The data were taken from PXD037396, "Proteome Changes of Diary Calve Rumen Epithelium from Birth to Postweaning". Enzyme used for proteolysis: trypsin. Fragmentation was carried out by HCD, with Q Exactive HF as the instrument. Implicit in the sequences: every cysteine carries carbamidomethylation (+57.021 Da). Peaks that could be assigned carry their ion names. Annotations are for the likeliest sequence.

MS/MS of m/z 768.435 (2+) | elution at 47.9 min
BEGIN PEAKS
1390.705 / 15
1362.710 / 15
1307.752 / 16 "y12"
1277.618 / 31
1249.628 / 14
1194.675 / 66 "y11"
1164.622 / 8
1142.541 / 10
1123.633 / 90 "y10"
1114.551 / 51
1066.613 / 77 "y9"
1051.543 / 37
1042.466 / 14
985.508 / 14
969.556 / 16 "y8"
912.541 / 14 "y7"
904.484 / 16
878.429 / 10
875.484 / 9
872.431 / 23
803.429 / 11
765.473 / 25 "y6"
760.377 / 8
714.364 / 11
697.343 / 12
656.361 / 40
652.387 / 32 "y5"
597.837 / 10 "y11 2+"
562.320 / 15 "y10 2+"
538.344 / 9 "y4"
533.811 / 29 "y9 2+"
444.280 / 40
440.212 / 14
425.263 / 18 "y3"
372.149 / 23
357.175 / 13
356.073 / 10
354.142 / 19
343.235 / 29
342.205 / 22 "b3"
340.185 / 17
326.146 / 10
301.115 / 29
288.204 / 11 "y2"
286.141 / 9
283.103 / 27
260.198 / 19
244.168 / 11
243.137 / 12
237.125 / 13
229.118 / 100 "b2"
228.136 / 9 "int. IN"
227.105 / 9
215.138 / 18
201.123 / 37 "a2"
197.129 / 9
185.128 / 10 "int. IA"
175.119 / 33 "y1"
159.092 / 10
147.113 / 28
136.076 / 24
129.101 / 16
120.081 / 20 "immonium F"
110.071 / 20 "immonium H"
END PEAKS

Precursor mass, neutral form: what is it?
1534.855 Da [(m/z − 1.00728) × 2].

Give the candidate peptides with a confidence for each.
VEIAGPGFINIHLR
Confidence: 99%